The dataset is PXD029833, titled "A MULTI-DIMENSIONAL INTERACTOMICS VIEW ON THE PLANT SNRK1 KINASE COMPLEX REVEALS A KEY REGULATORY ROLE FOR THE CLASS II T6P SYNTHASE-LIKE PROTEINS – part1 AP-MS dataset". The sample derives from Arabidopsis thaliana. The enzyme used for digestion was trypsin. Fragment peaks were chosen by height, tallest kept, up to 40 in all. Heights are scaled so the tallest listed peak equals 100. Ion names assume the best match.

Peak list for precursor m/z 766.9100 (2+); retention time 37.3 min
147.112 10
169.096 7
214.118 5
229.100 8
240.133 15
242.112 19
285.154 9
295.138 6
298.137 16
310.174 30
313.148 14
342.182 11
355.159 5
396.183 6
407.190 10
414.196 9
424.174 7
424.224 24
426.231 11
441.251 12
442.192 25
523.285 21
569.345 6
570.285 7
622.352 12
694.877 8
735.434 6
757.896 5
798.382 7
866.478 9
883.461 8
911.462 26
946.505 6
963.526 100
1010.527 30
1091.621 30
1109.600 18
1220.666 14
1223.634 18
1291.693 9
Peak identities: y1 at 147.112, y2 at 310.174, y4 at 523.285, y5 at 622.352, y6 at 735.434, y7 at 866.478, y8 at 963.526, y9 at 1091.621, y10 at 1220.666, y11 at 1291.693, y12 2+ at 694.877, b3 at 242.112, b4 at 313.148, b5 at 442.192, b6 at 570.285, b8 at 798.382, b9 at 911.462, b10 at 1010.527, b11 at 1109.600, b12 at 1223.634, y3-NH3 at 407.190, y8-NH3 at 946.505, b4-H2O at 295.138, b5-H2O at 424.174, a3 at 214.118, a4 at 285.154, a5 at 414.196, a9 at 883.461, prec-H2O 2+ at 757.896, internal PA at 169.096, internal PM at 229.100, internal PAE at 298.137, internal PMI at 342.182, internal GPAE at 355.159, internal PAEK at 426.231, internal PMIV at 441.251
Best candidate: SGPAEKPMIVVNYK - 99%
Mods: none
Formula: C69H113N17O20S
Theoretical neutral mass: 1531.8069 Da
Precursor error: -0.9 ppm
Share of listed intensity explained: 91%
Backbone bonds with an ion: 12 of 13
Source protein: Heat shock 70 kDa protein 3 (HSP70-3, O65719)
Protein's organism: Arabidopsis thaliana
Neutral mass: 1531.805 Da
Order not shown by the fragments: S1-G2